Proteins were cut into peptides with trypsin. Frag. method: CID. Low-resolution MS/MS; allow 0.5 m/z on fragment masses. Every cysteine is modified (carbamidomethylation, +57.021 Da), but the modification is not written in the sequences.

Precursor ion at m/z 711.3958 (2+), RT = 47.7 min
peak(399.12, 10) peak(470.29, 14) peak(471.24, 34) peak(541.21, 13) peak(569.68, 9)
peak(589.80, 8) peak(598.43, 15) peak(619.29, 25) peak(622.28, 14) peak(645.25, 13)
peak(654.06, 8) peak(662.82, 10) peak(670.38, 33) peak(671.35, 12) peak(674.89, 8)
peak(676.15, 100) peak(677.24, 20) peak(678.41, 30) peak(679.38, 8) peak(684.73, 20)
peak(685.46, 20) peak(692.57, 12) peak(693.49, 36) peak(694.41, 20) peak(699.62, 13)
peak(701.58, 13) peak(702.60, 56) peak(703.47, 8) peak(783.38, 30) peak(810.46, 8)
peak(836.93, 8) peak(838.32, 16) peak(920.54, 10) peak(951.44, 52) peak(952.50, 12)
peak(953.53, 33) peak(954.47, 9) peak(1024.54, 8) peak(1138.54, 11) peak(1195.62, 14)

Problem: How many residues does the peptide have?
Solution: Length: 14 residues.

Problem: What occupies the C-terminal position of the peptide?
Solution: Arginine, i.e. R.

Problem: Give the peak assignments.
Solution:
| m/z | ion |
|---|---|
| 399.12 | y3 |
| 470.29 | y4 |
| 541.21 | y5 |
| 619.29 | y12++ |
| 622.28 | b7-NH3 |
| 670.38 | y6 |
| 671.35 | y6 M+1 |
| 676.15 | y13++ |
| 702.60 | prec-H2O++ |
| 783.38 | y7 |
| 953.53 | y9 |
| 954.47 | y9 M+1 |
| 1024.54 | y10 |
| 1138.54 | y11 |

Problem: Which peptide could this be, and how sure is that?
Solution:
1) ALVNAGLIEAASHR (99%)

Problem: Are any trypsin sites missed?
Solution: No missed cleavages.

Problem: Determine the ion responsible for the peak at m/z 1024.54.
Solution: The ion at m/z 1024.54 is y10, corresponding to the last 10 residues (AGLIEAASHR), charge 1+.

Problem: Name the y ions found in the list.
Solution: y3, y4, y5, y6, y7, y9, y10, y11, y12 and y13.

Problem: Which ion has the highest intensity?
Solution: m/z 676.15 is due to y13++, that is, the last 13 residues (LVNAGLIEAASHR), charge 2+.